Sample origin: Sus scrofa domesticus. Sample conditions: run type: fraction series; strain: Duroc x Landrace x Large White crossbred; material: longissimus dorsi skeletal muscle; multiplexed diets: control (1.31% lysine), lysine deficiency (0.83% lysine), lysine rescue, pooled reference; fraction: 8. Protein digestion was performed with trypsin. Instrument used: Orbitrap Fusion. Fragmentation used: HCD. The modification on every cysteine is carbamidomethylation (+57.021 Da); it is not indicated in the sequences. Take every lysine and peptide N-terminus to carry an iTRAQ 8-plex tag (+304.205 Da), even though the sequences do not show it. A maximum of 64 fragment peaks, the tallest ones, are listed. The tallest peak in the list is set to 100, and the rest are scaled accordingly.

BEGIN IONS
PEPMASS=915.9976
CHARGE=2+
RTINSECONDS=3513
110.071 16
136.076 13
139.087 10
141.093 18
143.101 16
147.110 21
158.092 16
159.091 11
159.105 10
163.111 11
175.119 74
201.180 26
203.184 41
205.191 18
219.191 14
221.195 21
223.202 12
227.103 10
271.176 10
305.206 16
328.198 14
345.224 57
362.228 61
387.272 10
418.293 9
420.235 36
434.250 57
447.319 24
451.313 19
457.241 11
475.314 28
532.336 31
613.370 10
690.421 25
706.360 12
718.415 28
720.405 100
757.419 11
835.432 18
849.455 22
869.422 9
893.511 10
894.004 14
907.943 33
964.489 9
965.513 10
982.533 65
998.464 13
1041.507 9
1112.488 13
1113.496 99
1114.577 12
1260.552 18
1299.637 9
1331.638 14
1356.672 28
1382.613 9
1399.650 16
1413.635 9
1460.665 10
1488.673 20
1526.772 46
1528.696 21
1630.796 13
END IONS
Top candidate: GIGWMPQGSPEVLR
Certainty: 99%
Competing matches: none close
Mods: only the fixed ones | Monoisotopic mass: 1829.9765 Da | Intensity explained: 36% | Residues the ladder does not order: P6-Q7, G8-S9, P10-E11, V12-L13
Fragment ions:
- 158.092: y1-NH3
- 159.091: immonium W
- 175.119: y1
- 271.176: y2-NH3
- 362.228: b1
- 387.272: y3
- 447.319: a2
- 475.314: b2
- 532.336: b3
- 613.370: y5
- 690.421: a4
- 718.415: b4
- 757.419: y7
- 849.455: b5
- 965.513: y9-NH3
- 982.533: y9
- 1114.577: b8-NH3
- 1299.637: y11
- 1356.672: y12
- 1526.772: b12-NH3